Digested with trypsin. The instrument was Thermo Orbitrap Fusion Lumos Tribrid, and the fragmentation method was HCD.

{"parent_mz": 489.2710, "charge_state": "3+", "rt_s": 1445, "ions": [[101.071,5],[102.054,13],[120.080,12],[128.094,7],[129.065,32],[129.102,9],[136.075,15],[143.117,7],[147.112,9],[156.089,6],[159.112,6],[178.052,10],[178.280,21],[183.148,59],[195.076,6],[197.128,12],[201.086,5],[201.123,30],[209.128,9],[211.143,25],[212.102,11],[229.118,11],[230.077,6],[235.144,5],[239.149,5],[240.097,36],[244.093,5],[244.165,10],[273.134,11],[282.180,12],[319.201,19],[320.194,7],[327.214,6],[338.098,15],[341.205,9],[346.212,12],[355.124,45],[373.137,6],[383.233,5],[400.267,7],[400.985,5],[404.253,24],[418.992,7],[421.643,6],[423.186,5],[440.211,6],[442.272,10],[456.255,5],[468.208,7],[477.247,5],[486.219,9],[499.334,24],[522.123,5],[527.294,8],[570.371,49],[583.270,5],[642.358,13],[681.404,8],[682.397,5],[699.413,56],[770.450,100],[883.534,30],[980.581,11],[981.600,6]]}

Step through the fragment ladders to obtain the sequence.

The 3+ precursor at m/z 489.2710 corresponds to a neutral mass of 1464.791 Da.

Series: y; read from: C-terminus; start: water plus a proton (19.018):
y1 147.112: +128.094 = K
y2 244.165: +97.053 = P
y3 400.267: +156.102 = R
y4 499.334: +99.067 = V
y5 570.371: +71.037 = A
y6 699.413: +129.042 = E
y7 770.450: +71.037 = A
y8 883.534: +113.084 = L/I
y9 980.581: +97.047 = P
Going from the last y ion to the whole peptide (MH+): 485.22 = an unread stretch

b series, reading in from the N-terminus, initial value a proton (1.007):
b? 373.137: +372.130 = an unread stretch
b? 486.219: +113.082 = L/I
b? 583.270: +97.051 = P

From these steps alone: <gap 372.130>LPLAEAVRPK. Each L may be isoleucine.

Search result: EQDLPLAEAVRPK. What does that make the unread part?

EQD accounts for the 372.130 gap (calc. 372.128).
Whole peptide: calculated 1464.794 Da, measured 1464.791.

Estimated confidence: near certain, 99%
Labelled peaks: 770.450 is y7, 183.148 is int LP-CO, 699.413 is y6, 570.371 is y5, 355.124 is b3-H2O, 240.097 is b2-H2O, 201.123 is int DL-CO, 883.534 is y8, 211.143 is int LP, 499.334 is y4, 102.054 is a1, 282.180 is int PLA, 229.118 is int DL, 980.581 is y9, 244.165 is y2, 442.272 is y8^2, 341.205 is y6-H2O^2, 129.102 is y1-H2O, 147.112 is y1, 486.219 is b4, 681.404 is y6-H2O, 468.208 is b4-H2O, 400.267 is y3, 373.137 is b3, 327.214 is int AVR, 583.270 is b5, 201.086 is int AE, 244.093 is int QD, 456.255 is int EAVR, 101.071 is Imm-Q